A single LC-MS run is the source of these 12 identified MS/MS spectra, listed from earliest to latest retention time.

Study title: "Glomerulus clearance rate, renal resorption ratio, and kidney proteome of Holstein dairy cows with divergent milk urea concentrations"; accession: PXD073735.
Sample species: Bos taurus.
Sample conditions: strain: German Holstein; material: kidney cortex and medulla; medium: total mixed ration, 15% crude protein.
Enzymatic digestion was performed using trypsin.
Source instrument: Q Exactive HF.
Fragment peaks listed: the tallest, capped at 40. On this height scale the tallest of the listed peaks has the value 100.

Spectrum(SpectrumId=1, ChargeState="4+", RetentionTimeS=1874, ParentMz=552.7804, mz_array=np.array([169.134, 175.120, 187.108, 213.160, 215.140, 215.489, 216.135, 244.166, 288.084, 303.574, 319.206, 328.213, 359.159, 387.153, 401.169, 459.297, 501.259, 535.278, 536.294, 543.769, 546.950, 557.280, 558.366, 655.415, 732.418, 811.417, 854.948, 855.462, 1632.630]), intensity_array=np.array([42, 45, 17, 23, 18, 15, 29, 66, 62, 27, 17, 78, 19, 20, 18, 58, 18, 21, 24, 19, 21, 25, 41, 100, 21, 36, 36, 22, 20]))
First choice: IN(deam)GDVSTSSSKFEAEPVSKPK (good, 90%)
Modifications: deamidation on N2; Precursor error: -1.5 ppm
Identified fragments:
ion	m/z
y6	655.42
y6²⁺	328.21
y2	244.17
int. N(deam)GD	288.08
y4	459.30
y5	558.37
y16²⁺	854.95
y15²⁺	811.42
int. SK	216.14
int. N(deam)GDV	387.15
int. GDVS	359.16
b4	401.17
int. VS	187.11
y6-H2O²⁺	319.21

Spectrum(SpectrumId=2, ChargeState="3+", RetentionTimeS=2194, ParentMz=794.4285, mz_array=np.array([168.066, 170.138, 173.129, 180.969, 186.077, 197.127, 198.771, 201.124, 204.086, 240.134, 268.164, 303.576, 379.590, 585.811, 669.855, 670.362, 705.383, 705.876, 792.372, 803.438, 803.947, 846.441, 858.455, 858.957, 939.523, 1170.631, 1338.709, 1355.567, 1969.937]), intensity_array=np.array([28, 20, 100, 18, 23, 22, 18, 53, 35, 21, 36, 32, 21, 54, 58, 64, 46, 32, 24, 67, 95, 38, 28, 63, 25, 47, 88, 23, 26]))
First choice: TVTSGSIQPVAPAPQVGQTADAKR via the M+2 peak (good, 90%)
Modifications: none
Identified fragments:
ion	m/z
a2	173.13
y16²⁺ iso1	803.95
y13	1338.71
y16²⁺	803.44
y13²⁺ iso1	670.36
y17-NH3²⁺	858.96
y13²⁺	669.86
y11²⁺	585.81
b2	201.12
y11	1170.63
y14²⁺	705.38
y8	846.44
int. PVA	268.16
y17-H2O²⁺	858.46
int. PV	197.13
int. APA	240.13

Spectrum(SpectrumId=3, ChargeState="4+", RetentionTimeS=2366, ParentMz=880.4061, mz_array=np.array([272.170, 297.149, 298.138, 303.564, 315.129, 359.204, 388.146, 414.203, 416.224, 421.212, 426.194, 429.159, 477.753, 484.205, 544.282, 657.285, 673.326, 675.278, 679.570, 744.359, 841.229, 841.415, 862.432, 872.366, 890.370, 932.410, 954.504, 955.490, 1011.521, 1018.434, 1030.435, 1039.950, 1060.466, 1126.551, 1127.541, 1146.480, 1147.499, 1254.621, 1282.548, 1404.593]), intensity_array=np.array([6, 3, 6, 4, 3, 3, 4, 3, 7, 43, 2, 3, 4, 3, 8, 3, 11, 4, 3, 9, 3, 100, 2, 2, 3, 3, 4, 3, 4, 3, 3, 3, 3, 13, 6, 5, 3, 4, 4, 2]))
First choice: VSEETESQQQWDTSKGEQVSQN(deam)GLPAEQGSPR via the M+1 peak (good, 90%)
Modifications: deamidation on N22
Identified fragments:
ion	m/z
y8	841.42
y8²⁺	421.21
y11	1126.55
y6	673.33
y7	744.36
y5	544.28
y4	416.22
b3-H2O	298.14
y2	272.17
b10	1146.48
y12	1254.62
int. SQN(deam)G	388.15
y9²⁺	477.75
y10	1011.52
b23²⁺	1282.55
b6	675.28
y9	954.50
b9	1018.43
int. GEQ	315.13
y3	359.20
b18-H2O²⁺	1030.44
b8	890.37
b8-H2O	872.37
int. PAEQ	426.19

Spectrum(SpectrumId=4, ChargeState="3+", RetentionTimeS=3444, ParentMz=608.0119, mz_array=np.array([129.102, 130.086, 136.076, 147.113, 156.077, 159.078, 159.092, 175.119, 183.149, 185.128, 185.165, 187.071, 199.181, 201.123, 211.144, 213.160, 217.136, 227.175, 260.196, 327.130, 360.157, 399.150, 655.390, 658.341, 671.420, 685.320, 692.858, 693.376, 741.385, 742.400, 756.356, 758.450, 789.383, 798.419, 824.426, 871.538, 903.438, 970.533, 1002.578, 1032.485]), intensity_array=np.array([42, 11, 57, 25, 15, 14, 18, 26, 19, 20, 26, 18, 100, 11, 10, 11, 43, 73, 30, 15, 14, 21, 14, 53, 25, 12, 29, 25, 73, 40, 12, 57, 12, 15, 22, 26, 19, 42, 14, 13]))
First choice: IILPPGKELAMPGEDLK via the M+1 peak (good, 90%)
Modifications: none
Identified fragments:
ion	m/z
a2	199.18
y14²⁺	741.39
b2	227.18
y6	658.34
y1-H2O	129.10
y2	260.20
y13²⁺	692.86
y1	147.11
int. PGED	399.15
y7	789.38
y1-NH3	130.09

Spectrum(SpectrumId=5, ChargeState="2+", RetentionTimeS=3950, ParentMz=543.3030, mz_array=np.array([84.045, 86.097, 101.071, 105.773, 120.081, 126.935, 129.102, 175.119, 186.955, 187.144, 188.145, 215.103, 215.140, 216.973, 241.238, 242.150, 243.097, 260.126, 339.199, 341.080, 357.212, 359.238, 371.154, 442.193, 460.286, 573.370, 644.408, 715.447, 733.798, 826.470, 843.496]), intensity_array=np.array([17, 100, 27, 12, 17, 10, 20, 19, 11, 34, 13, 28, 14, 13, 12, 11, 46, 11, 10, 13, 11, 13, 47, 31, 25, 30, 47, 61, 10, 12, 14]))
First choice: (fo)-DVQAALTLAR (good, 90%)
Modifications: formylation on the N-terminus; Precursor error: +3.5 ppm
Identified fragments:
ion	m/z
imm(L/I)	86.10
y7	715.45
y6	644.41
b3	371.15
b2	243.10
int. LT-CO	187.14
b4	442.19
y5	573.37
a2	215.10
imm(Q)	101.07
y4	460.29
y1	175.12
imm(Q-NH3)	84.05
y8	843.50
int. LT	215.14
y3	359.24
y8-NH3	826.47
int. AALT	357.21

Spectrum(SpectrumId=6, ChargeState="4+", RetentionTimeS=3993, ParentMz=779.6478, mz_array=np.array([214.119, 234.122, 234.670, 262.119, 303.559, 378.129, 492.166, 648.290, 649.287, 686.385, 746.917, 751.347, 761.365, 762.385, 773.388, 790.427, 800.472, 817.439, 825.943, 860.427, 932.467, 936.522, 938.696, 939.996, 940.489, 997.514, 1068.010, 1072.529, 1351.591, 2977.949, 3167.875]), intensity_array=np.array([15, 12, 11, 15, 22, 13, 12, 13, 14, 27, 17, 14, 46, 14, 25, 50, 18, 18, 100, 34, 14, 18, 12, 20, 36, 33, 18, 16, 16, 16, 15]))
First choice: SSKETDLVNFDDIASSENLLHLTANRPK via the M+1 peak (good, 90%)
Modifications: none
Identified fragments:
ion	m/z
y15²⁺	825.94
y14²⁺	790.43
b7	761.37
b8	860.43
y18²⁺	997.51
y6	686.39
y17²⁺	940.00
y8	936.52
y15-NH3²⁺	817.44
y13²⁺	746.92
b12	1351.59
int. VN	214.12
int. NF	262.12
b6	648.29
int. FDD	378.13
int. NFDD	492.17
int. NF-CO	234.12

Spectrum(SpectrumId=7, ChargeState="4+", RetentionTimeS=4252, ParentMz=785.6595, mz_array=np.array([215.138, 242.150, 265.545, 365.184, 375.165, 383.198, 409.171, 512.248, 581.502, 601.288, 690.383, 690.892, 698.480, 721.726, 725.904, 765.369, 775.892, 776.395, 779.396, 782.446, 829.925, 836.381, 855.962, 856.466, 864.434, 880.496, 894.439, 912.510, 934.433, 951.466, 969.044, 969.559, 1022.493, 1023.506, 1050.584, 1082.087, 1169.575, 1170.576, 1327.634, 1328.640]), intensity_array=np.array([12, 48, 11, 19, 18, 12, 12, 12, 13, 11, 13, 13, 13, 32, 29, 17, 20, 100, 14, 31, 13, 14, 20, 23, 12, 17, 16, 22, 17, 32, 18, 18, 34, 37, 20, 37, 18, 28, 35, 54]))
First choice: TLNFNAEGEPELLM(ox)LANWRPAQPLKNR via the M+1 peak (good, 85%); or something unlisted (speculative, 15%)
Modifications: oxidation on M14
Identified fragments:
ion	m/z
y18²⁺	1082.09
y18³⁺	721.73
y13²⁺	782.45
y12²⁺	725.90
y14²⁺ iso1	856.47
y15²⁺	912.51
y14²⁺	855.96
y16²⁺	969.04
y11²⁺	690.38
b2	215.14

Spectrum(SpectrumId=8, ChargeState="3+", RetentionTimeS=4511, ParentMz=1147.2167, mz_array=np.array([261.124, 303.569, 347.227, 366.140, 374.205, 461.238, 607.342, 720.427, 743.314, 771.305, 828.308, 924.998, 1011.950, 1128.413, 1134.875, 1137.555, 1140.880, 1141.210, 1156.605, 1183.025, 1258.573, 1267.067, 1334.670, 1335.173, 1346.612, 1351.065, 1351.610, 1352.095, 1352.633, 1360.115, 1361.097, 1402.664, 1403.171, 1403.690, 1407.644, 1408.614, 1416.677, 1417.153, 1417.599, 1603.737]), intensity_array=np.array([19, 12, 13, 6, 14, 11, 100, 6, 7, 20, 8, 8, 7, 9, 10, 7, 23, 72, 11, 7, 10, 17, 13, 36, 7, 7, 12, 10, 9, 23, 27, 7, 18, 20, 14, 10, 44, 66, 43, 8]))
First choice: ESGSSWHGGQDGLYEYLRPSGTPAWIPYLSK via the M+1 peak (good, 90%)
Modifications: none
Identified fragments:
ion	m/z
y5	607.34
precursor-NH3³⁺	1141.21
y24²⁺ iso1	1335.17
precursor-H2O³⁺	1140.88
b25²⁺	1360.12
b7	771.31
int. PY	261.12
b24²⁺	1267.07
b26-H2O²⁺	1407.64
int. IPY	374.21
y24²⁺	1334.67
y3	347.23
b25-NH3²⁺	1351.61
int. PYLS	461.24
b24-NH3²⁺	1258.57
b11	1128.41
y16²⁺	925.00
b18²⁺	1011.95
b22²⁺	1183.03
y6	720.43

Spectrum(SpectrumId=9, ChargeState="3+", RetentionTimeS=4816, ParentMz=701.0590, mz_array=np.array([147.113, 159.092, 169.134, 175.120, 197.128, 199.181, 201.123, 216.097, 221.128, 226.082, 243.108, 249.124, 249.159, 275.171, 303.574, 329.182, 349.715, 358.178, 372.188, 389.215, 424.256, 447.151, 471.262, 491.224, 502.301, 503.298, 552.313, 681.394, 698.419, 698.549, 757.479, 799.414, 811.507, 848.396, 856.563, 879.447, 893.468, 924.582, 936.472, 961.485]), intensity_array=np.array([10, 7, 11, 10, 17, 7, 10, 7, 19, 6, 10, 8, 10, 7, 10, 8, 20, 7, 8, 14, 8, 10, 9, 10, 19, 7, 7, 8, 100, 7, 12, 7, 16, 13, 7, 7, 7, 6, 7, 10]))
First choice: TFQNPLM(ox)ISQLLPVLNQK via the M+1 peak (firm, 98%)
Modifications: oxidation on M7
Identified fragments:
ion	m/z
y6	698.42
y6²⁺	349.72
a2	221.13
y4	502.30
int. PV	197.13
y7	811.51
y3	389.22
b7	848.40
int. PV-CO	169.13
b4	491.22
b8	961.49
y1	147.11
int. IS	201.12
int. QN	243.11
int. PLM(ox)I	471.26
b2	249.12
y3-NH3	372.19
int. PVLN	424.26
y6-NH3	681.39
int. ISQ	329.18
int. PLM(ox)	358.18
y2	275.17
int. SQ	216.10
int. PVLNQ	552.31
y8	924.58

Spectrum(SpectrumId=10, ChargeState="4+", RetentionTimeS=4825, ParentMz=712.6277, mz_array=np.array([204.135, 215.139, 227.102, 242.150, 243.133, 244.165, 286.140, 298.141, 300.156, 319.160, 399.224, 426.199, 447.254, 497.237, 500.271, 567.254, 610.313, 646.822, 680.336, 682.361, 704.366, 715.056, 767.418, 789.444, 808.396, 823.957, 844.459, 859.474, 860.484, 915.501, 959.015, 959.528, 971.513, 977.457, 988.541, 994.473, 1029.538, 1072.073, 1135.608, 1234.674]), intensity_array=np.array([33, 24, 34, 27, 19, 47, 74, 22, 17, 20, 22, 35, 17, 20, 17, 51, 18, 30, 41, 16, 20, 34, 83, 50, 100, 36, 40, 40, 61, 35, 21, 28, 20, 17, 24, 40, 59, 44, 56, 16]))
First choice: GVEITGFPEAQALGLEVFQAGTALKDGK via the M+1 peak (firm, 99%)
Modifications: none
Identified fragments:
ion	m/z
y15²⁺	767.42
b3	286.14
y9	860.48
y11	1135.61
y8	789.44
y21²⁺	1072.07
y17²⁺	859.47
y16²⁺	823.96
int. PEAQ	426.20
int. PE	227.10
y21³⁺	715.06
y2	204.14
int. ALG	242.15
int. IT	215.14
y10	988.54
b4	399.22
int. PEA	298.14
y19²⁺	959.02
int. PEAQA	497.24
y10-NH3	971.51
b7	704.37
y3	319.16
int. EI	243.13
b5	500.27
int. GLE	300.16
y4	447.25
y13²⁺	682.36
y12	1234.67

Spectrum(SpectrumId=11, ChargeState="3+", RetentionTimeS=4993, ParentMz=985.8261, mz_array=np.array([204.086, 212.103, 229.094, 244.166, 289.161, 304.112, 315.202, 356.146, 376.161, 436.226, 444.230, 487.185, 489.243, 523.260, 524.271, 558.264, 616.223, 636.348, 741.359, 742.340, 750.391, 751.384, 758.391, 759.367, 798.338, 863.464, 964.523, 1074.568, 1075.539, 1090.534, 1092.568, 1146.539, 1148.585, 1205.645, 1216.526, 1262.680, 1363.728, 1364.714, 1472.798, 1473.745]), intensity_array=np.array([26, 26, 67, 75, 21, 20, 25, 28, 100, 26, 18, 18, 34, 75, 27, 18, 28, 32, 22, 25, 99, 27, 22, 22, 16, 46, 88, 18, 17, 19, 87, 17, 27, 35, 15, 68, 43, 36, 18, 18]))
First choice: NNFLSSLPEEMESLTGLQTINLSFNR via the M+1 peak (firm, 99%)
Modifications: none
Identified fragments:
ion	m/z
b3	376.16
y6	750.39
y8	964.52
y9	1092.57
y4	523.26
y11	1262.68
b2	229.09
y7	863.46
y12	1363.73
y10	1205.65
b4	489.24
y5	636.35
int. PEE	356.15
int. PEEME	616.22
y3	436.23
b7-H2O	758.39
b7-NH3	759.37
y2	289.16
int. PEEM	487.19
y9-H2O	1074.57
b5-H2O	558.26
y9-NH3	1075.54

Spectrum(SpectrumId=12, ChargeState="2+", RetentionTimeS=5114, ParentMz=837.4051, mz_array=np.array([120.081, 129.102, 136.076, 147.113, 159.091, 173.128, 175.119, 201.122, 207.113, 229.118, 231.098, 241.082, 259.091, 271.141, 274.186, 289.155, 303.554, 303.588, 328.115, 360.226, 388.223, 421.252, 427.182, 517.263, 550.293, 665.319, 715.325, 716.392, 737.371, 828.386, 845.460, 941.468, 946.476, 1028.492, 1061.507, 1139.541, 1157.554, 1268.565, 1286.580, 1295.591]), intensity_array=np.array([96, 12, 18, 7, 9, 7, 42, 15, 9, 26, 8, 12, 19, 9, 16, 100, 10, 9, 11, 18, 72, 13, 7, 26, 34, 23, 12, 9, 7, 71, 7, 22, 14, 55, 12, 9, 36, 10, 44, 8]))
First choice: (fo)-LFVEESIYDEFVR (good, 90%)
Modifications: formylation on the N-terminus; Precursor error: -1.7 ppm
Identified fragments:
ion	m/z
b2	289.16
imm(F)	120.08
b3	388.22
y6	828.39
y8	1028.49
y10	1286.58
y1	175.12
y9	1157.55
y4	550.29
b4	517.26
int. VE	229.12
y5	665.32
y7	941.47
int. EE	259.09
imm(Y)	136.08
a3	360.23
y2	274.19
int. SI	201.12
y3	421.25
int. EE-H2O	241.08
b6-H2O	715.33
y10-H2O	1268.57
b2-H2O	271.14
y9-H2O	1139.54
int. EE-CO	231.10
int. SI-CO	173.13